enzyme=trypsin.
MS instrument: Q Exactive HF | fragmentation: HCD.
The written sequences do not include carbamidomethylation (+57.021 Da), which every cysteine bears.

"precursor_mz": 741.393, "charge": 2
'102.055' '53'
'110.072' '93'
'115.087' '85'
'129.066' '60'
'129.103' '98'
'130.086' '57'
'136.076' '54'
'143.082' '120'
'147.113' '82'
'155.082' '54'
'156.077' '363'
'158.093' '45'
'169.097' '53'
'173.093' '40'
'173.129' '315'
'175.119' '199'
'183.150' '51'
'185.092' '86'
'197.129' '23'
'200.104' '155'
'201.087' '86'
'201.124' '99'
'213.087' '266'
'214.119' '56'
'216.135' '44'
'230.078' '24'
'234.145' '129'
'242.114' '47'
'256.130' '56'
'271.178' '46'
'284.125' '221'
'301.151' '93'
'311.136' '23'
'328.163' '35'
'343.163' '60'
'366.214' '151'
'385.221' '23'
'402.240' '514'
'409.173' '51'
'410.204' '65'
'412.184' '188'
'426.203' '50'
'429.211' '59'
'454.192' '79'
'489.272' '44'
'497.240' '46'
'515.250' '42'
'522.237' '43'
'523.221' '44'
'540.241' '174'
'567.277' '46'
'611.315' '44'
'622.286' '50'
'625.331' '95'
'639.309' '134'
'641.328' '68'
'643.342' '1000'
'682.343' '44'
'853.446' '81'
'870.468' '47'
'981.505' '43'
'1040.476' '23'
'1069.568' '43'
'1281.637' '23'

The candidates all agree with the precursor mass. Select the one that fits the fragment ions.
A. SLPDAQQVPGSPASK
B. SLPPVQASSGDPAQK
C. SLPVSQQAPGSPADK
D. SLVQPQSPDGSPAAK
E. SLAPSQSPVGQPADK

A.

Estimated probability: 0.99
Annotated peaks:
* 643.342 = y7
* 402.240 = y4
* 173.129 = a2
* 213.087 = internal PD
* 284.125 = internal PDA
* 412.184 = internal PDAQ
* 540.241 = internal PDAQQ
* 200.104 = internal AQ
* 639.309 = internal PDAQQV
* 234.145 = y2
* 201.124 = b2
* 129.103 = y1-H2O
* 625.331 = y7-H2O
* 185.092 = internal SP
* 147.113 = y1
* 853.446 = y9-NH3
* 641.328 = y13^2
* 410.204 = internal PGSPA
* 343.163 = internal SPAS
* 130.086 = y1-NH3
* 256.130 = internal SPA
* 155.082 = internal PG
* 169.097 = internal PA
* 242.114 = internal PGS
* 870.468 = y9
* 497.240 = internal PGSPAS
* 489.272 = y5
* 216.135 = y2-H2O
* 1069.568 = y11
* 981.505 = y10-NH3
* 328.163 = internal AQQ
* 197.129 = internal VP
* 1281.637 = y13